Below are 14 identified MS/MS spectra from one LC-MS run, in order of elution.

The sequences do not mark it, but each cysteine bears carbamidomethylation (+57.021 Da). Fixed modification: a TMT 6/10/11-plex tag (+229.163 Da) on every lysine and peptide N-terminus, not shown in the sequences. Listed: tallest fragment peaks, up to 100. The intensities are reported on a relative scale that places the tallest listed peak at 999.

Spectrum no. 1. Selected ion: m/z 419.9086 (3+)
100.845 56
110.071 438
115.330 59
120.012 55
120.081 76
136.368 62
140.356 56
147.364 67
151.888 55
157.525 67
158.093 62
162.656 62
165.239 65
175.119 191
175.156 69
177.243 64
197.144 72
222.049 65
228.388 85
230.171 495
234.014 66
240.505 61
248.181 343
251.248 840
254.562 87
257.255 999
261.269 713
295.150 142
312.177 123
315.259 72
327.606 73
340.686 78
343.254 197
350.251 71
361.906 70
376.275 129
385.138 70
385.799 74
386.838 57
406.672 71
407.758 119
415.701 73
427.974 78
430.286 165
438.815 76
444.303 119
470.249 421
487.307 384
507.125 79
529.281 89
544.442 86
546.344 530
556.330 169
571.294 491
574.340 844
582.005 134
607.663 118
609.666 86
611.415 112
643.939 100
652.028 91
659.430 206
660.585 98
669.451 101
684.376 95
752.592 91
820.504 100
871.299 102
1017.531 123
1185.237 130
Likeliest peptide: LSGSLTGTHR
Est. probability: 0.99
Alternatives: none
Labelled peaks:
m/z 574.340: b4
m/z 546.344: a4
m/z 230.171: cleaved tag
m/z 571.294: y5
m/z 110.071: H immonium
m/z 470.249: y4
m/z 487.307: b3
m/z 343.254: b1
m/z 175.119: y1
m/z 556.330: b4-H2O
m/z 430.286: b2
m/z 295.150: y2-NH3
m/z 312.177: y2
m/z 684.376: y6
m/z 315.259: a1
m/z 158.093: y1-NH3

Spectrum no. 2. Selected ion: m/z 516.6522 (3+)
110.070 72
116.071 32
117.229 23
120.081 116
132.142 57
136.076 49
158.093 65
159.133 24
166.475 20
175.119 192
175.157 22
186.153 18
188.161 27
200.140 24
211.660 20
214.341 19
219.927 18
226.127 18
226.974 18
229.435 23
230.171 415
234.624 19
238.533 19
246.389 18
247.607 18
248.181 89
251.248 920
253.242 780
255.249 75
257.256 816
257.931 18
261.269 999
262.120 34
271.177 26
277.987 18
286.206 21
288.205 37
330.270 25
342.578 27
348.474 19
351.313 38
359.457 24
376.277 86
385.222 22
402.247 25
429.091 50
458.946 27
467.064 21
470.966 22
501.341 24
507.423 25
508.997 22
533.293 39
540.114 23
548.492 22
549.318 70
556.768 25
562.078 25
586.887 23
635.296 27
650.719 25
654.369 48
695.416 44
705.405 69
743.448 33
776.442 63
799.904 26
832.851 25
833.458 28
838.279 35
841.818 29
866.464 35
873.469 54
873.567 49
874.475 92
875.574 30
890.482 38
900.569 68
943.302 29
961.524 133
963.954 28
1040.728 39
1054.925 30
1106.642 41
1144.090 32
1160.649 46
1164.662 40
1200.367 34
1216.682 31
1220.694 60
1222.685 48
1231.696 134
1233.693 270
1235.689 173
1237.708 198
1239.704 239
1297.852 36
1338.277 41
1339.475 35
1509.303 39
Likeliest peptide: KANAGVFNLR
Est. probability: 0.90
Alternatives: none
Labelled peaks:
m/z 230.171: cleaved tag
m/z 175.119: y1
m/z 961.524: y9
m/z 120.081: F immonium
m/z 549.318: y4
m/z 705.405: y6
m/z 900.569: b5
m/z 158.093: y1-NH3
m/z 776.442: y7
m/z 873.469: y8-NH3
m/z 890.482: y8
m/z 288.205: y2
m/z 271.177: y2-NH3
m/z 402.247: y3
m/z 385.222: y3-NH3

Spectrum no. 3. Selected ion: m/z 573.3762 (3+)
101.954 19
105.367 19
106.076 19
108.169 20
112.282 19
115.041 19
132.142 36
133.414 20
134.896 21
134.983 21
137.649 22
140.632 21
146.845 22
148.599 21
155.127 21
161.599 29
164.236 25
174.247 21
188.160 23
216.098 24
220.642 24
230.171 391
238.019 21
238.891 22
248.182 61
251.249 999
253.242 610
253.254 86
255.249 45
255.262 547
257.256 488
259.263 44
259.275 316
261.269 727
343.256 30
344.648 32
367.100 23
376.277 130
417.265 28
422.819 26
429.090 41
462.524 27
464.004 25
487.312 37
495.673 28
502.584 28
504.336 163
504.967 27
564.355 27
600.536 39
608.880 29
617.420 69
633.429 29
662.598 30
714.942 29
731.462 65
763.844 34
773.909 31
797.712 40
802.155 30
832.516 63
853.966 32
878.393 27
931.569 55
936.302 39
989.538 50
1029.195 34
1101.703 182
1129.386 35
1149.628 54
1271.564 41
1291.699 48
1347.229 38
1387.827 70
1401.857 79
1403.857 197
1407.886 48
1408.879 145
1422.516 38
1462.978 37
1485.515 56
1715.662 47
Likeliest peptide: LKSVTNIQK
Est. probability: 0.90
Alternatives: none
Labelled peaks:
m/z 230.171: cleaved tag
m/z 1101.703: b6
m/z 504.336: y2
m/z 376.277: y1
m/z 617.420: y3
m/z 731.462: y4
m/z 832.516: y5
m/z 931.569: y6
m/z 487.312: y2-NH3
m/z 343.256: b1

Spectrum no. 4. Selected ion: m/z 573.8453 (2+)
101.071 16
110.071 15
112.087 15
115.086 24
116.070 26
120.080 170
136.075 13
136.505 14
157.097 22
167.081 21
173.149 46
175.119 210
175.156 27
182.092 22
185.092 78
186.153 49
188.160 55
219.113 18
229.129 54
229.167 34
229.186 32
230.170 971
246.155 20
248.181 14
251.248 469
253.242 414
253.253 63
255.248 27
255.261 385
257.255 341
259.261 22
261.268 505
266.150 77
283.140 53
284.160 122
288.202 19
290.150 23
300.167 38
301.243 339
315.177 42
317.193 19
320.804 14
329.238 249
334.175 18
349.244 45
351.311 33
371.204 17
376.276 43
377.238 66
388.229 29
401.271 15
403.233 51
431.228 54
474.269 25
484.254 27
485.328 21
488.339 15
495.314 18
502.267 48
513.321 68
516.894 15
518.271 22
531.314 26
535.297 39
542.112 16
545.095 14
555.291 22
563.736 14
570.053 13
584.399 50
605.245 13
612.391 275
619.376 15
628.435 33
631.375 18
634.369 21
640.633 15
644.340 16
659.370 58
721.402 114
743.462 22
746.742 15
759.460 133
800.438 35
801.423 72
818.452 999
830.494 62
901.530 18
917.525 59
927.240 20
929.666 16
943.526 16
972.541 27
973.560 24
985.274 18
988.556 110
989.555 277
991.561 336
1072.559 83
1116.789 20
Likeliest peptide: VPSVFAAAR
Est. probability: 0.99
Alternatives: none
Labelled peaks:
m/z 818.452: y8
m/z 230.170: cleaved tag
m/z 301.243: a1
m/z 612.391: b4
m/z 329.238: b1
m/z 175.119: y1
m/z 120.080: F immonium
m/z 759.460: b5
m/z 284.160: int(PSV)
m/z 721.402: y7
m/z 266.150: int(PSV-H2O)
m/z 801.423: y8-NH3
m/z 513.321: b3
m/z 830.494: b6
m/z 229.129: y2-NH3
m/z 431.228: int(PSVF)
m/z 584.399: a4
m/z 502.267: int(PSVFA)
m/z 535.297: y5
m/z 300.167: y3-NH3
m/z 800.438: y8-H2O
m/z 388.229: y4
m/z 290.150: int(FAA)
m/z 518.271: y5-NH3
m/z 634.369: y6
m/z 485.328: a3
m/z 246.155: y2
m/z 317.193: y3
m/z 334.175: int(SVF)
m/z 901.530: b7
m/z 495.314: b3-H2O
m/z 371.204: y4-NH3
m/z 112.087: R-NH3 immonium

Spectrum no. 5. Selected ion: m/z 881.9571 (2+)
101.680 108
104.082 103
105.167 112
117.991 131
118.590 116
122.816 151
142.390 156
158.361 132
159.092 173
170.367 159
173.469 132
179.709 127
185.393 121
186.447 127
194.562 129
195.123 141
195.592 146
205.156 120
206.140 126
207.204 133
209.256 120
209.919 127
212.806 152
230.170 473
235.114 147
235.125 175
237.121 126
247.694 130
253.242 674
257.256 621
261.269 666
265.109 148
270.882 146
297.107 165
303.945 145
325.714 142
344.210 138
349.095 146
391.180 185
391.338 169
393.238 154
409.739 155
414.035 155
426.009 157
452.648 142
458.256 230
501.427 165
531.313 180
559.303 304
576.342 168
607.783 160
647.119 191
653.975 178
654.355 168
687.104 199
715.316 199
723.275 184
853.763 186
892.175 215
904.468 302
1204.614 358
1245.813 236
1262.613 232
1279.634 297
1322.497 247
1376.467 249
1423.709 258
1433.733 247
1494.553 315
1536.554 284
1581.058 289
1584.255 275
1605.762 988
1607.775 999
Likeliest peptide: NNTPFTVWGTGSPR
Est. probability: 0.90
Alternatives: none
Labelled peaks:
m/z 230.170: cleaved tag
m/z 1204.614: y11
m/z 559.303: b3
m/z 904.468: b6
m/z 458.256: b2
m/z 531.313: a3
m/z 159.092: W immonium
m/z 344.210: b1

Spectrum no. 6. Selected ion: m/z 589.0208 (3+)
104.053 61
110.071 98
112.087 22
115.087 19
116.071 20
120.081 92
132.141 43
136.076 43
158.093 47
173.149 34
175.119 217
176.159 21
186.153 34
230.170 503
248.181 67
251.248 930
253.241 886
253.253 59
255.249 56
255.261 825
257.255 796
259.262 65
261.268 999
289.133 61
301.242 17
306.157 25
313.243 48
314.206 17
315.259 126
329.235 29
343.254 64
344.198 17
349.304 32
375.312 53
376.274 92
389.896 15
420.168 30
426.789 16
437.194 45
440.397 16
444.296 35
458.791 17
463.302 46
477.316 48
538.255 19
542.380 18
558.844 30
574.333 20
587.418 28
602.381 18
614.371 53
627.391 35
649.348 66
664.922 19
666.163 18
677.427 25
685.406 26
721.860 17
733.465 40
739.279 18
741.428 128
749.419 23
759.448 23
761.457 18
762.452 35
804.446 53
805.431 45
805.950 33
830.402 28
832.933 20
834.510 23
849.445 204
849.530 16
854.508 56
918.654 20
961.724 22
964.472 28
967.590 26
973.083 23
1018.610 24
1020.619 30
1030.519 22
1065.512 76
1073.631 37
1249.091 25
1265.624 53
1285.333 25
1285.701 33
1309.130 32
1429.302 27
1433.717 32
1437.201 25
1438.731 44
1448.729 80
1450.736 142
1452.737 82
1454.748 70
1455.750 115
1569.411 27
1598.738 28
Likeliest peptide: IKTDTVLVMMR
Est. probability: 0.90
Alternatives: none
Labelled peaks:
m/z 230.170: cleaved tag
m/z 175.119: y1
m/z 849.445: y7
m/z 315.259: a1
m/z 1065.512: y9
m/z 649.348: y5
m/z 343.254: b1
m/z 289.133: y2-NH3
m/z 104.053: M immonium
m/z 158.093: y1-NH3
m/z 437.194: y3
m/z 558.844: b6++
m/z 420.168: y3-NH3
m/z 964.472: y8
m/z 306.157: y2
m/z 112.087: R-NH3 immonium
m/z 664.922: b8++
m/z 458.791: b4++

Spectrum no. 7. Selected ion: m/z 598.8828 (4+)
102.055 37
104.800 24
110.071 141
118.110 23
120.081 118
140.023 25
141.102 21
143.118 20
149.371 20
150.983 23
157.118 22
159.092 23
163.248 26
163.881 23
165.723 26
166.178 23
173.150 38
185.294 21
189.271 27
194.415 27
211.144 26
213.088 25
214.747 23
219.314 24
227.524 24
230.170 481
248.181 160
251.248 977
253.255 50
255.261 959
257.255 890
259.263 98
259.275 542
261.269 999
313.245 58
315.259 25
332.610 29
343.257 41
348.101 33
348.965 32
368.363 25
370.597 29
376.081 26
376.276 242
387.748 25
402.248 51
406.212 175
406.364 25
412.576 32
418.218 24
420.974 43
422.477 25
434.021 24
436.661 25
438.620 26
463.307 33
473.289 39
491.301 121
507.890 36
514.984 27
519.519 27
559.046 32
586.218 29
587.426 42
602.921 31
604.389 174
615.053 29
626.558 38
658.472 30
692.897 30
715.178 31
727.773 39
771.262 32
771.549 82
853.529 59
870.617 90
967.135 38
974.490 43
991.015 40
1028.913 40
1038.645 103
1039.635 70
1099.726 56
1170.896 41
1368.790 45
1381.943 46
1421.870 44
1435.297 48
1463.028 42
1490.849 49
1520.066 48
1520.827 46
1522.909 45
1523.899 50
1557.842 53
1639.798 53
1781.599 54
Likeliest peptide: KALVTQAFNKLDK
Est. probability: 0.90
Alternatives: none
Labelled peaks:
m/z 230.170: cleaved tag
m/z 376.276: y1
m/z 604.389: y3
m/z 491.301: y2
m/z 120.081: F immonium
m/z 870.617: b4
m/z 771.549: b3
m/z 1099.726: b6
m/z 1523.899: y9 isotope
m/z 1522.909: y9
m/z 1421.870: y8
m/z 587.426: b1
m/z 473.289: y2-H2O
m/z 658.472: b2

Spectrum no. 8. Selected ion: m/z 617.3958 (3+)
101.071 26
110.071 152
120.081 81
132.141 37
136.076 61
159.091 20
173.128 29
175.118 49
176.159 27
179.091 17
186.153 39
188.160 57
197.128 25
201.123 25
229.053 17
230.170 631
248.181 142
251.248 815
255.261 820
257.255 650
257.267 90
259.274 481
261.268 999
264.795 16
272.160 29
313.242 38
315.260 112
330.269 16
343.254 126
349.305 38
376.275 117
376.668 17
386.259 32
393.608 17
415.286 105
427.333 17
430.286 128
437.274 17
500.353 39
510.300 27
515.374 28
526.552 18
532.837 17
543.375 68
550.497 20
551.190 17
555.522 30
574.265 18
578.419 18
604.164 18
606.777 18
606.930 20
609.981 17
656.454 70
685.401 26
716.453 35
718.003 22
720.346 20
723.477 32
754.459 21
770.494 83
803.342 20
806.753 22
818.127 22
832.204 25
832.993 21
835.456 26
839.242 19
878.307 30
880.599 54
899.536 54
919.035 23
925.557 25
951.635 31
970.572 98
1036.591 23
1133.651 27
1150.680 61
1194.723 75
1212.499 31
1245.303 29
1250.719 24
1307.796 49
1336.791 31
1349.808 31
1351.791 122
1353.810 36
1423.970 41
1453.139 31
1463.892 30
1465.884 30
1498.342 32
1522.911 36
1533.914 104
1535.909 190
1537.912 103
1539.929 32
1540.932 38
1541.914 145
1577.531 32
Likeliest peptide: ISIINEAFKK
Est. probability: 0.90
Alternatives: none
Labelled peaks:
m/z 230.170: cleaved tag
m/z 430.286: b2
m/z 343.254: b1
m/z 376.275: y1
m/z 315.260: a1
m/z 970.572: b7
m/z 770.494: b5
m/z 120.081: F immonium
m/z 1194.723: y6
m/z 656.454: b4
m/z 543.375: b3
m/z 880.599: y3
m/z 899.536: b6
m/z 1307.796: y7
m/z 951.635: y4
m/z 515.374: a3
m/z 754.459: y9++

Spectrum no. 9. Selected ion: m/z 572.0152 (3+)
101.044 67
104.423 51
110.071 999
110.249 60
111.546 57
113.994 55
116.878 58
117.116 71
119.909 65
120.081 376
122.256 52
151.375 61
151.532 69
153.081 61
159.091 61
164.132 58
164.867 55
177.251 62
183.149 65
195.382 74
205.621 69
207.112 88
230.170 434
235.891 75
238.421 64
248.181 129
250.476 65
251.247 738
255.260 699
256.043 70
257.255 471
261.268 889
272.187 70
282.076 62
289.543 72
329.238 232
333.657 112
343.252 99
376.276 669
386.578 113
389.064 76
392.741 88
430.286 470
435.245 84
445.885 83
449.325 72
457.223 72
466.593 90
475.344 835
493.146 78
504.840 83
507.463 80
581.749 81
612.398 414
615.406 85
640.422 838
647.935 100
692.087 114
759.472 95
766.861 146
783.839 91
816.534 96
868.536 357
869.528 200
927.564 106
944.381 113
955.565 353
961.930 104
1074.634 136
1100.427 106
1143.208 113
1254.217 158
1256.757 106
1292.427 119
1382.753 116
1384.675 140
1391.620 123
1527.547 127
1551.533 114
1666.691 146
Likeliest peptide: VTPLLDSFHVK
Est. probability: 0.99
Alternatives: none
Labelled peaks:
m/z 110.071: H immonium
m/z 640.422: b4
m/z 475.344: y2
m/z 376.276: y1
m/z 430.286: b2
m/z 230.170: cleaved tag
m/z 612.398: y3
m/z 120.081: F immonium
m/z 868.536: b6
m/z 955.565: b7
m/z 329.238: b1
m/z 759.472: y4

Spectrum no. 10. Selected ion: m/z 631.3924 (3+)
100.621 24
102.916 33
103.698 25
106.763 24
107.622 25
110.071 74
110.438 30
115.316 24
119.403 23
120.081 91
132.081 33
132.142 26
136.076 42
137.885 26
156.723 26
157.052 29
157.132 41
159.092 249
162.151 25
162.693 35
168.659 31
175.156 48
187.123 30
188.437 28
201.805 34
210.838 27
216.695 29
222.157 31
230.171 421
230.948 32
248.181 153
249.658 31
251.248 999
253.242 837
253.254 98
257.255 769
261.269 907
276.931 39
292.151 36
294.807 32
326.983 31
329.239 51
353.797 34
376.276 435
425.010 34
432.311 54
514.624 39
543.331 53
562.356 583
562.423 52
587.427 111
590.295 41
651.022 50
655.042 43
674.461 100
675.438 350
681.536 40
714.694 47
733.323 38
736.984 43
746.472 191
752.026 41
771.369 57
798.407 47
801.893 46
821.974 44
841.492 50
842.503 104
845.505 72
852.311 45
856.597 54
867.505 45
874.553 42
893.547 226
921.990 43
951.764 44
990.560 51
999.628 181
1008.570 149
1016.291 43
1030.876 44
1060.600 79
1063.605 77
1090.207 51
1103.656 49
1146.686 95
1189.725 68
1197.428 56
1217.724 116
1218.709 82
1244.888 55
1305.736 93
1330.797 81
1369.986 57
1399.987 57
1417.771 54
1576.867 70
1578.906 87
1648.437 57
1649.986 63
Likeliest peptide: KSPIDFALWK
Est. probability: 0.99
Alternatives: none
Labelled peaks:
m/z 562.356: y2
m/z 376.276: y1
m/z 230.171: cleaved tag
m/z 675.438: y3
m/z 159.092: W immonium
m/z 893.547: y5
m/z 746.472: y4
m/z 999.628: b5
m/z 1008.570: y6
m/z 1217.724: b7
m/z 587.427: b1
m/z 674.461: b2
m/z 1146.686: b6
m/z 1305.736: y9
m/z 120.081: F immonium
m/z 1218.709: y8
m/z 1330.797: b8
m/z 1189.725: a7
m/z 990.560: y6-H2O
m/z 1103.656: y7-H2O

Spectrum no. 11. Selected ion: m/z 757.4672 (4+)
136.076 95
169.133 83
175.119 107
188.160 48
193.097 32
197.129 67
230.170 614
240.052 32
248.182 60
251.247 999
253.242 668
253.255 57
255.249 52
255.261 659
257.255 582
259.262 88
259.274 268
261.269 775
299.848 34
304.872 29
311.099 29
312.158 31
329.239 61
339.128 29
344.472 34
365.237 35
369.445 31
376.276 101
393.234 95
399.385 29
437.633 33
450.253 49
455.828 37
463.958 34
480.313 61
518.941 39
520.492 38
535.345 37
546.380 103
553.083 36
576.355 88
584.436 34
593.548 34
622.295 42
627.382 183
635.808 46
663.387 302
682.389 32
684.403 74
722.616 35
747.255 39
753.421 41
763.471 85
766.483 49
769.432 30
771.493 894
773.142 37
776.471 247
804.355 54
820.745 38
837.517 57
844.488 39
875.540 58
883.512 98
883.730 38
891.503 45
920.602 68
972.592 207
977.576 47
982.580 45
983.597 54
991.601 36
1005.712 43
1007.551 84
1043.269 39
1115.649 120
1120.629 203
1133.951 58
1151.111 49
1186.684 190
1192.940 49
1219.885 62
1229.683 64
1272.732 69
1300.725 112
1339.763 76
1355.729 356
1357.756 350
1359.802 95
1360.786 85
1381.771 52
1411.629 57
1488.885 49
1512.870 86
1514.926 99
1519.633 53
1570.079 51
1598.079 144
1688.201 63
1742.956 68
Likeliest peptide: YGLKPSEYYLLLKPQGLK
Est. probability: 0.90
Alternatives: none
Labelled peaks:
m/z 771.493: y5
m/z 230.170: cleaved tag
m/z 546.380: y3
m/z 376.276: y1
m/z 136.076: Y immonium
m/z 393.234: b1
m/z 920.602: b4
m/z 450.253: b2
m/z 535.345: a3
m/z 365.237: a1

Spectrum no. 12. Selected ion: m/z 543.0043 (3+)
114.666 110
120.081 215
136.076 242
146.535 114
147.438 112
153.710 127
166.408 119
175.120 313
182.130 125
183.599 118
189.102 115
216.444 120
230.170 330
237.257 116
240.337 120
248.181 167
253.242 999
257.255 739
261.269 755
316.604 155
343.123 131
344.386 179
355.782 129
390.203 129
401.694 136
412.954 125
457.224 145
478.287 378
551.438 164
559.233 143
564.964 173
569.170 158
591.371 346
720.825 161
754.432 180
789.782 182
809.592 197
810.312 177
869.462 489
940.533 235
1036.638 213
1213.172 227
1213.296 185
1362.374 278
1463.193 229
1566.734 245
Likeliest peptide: TFLYDLLKR
Est. probability: 0.98
Alternatives: none
Labelled peaks:
m/z 869.462: b5
m/z 478.287: b2
m/z 591.371: b3
m/z 230.170: cleaved tag
m/z 175.120: y1
m/z 136.076: Y immonium
m/z 120.081: F immonium
m/z 1036.638: y6
m/z 754.432: b4

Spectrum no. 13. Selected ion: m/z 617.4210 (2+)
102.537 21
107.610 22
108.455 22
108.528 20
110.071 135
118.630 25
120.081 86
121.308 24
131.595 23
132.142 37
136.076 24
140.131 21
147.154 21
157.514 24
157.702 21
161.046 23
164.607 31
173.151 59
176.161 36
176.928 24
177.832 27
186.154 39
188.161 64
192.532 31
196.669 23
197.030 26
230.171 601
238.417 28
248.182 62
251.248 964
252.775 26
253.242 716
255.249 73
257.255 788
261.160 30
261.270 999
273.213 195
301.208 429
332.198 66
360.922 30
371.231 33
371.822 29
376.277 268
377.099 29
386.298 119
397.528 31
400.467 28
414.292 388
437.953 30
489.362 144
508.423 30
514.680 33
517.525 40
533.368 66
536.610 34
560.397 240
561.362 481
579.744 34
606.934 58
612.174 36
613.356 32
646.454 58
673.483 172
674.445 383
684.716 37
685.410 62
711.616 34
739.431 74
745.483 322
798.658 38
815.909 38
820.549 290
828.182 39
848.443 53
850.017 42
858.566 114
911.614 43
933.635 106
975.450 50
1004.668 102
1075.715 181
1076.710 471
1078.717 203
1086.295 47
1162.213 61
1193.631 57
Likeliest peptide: AIFLALK
Est. probability: 0.99
Alternatives: none
Labelled peaks:
m/z 230.171: cleaved tag
m/z 561.362: b3
m/z 301.208: b1
m/z 414.292: b2
m/z 674.445: b4
m/z 745.483: b5
m/z 820.549: y5
m/z 376.277: y1
m/z 560.397: y3
m/z 273.213: a1
m/z 673.483: y4
m/z 489.362: y2
m/z 386.298: a2
m/z 858.566: b6
m/z 933.635: y6
m/z 120.081: F immonium
m/z 332.198: int(FLA)
m/z 533.368: a3
m/z 646.454: a4

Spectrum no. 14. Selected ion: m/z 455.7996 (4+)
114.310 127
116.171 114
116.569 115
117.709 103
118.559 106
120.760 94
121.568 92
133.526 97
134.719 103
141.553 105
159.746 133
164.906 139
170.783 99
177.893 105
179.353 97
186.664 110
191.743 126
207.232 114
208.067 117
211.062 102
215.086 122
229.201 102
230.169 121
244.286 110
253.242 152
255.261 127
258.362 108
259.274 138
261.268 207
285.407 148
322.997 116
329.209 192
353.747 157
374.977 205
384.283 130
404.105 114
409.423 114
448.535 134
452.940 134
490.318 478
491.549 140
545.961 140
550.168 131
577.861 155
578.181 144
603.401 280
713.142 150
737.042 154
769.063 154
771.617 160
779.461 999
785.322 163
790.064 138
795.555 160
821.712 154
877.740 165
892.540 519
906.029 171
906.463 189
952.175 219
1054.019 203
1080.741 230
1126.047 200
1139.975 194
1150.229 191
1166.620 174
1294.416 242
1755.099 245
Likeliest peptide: HLLDALVLLINK
Est. probability: 0.90
Alternatives: none
Labelled peaks:
m/z 779.461: b5
m/z 892.540: b6
m/z 490.318: y2
m/z 603.401: y3
m/z 230.169: cleaved tag

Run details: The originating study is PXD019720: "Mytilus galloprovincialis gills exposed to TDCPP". Organism: Mytilus galloprovincialis. Conditions of this sample: run type: fraction series; material: gills; mixed conditions: control, solvent control (acetone) and TDCPP 10 µg/L at 7 and 28 days; extract: high pH reversed-phase peptide fraction; fraction: fraction 8. Digest: trypsin. The instrument used was LTQ Orbitrap Elite.